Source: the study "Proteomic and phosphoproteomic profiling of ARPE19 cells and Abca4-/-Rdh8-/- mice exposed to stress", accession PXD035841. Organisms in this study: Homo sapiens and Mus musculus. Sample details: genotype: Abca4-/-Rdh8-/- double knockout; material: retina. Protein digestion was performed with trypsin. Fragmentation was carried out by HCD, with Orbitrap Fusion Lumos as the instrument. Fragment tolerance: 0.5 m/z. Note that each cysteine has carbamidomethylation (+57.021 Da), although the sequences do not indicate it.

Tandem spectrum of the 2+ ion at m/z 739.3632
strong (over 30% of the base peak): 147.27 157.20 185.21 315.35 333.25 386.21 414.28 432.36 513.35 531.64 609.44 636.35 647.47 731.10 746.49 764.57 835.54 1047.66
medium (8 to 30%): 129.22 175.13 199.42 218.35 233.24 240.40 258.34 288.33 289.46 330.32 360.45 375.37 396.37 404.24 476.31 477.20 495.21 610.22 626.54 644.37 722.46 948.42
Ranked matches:
1) AIMSEEAVGTEAAAK [99%]
Modified residues: none
Elemental formula: C61H104N16O24S
Theoretical neutral mass: 1476.7130 Da
Share of listed intensity explained: 31%
Backbone bonds with an ion: 7 of 14
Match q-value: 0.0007
Precursor neutral mass: 1476.712 Da
Fragment ions: y(1) +K 147.27; y(2) +A 218.35; y(3) +A 289.46; y(4) +A 360.45; y(7) +GTE 647.47; y(8) +V 746.49; b(2) +AI 185.21; y(1)-H2O 129.22; b(6)-NH3 644.37; a(2) 157.20; a(3) 288.33; a(4) 375.37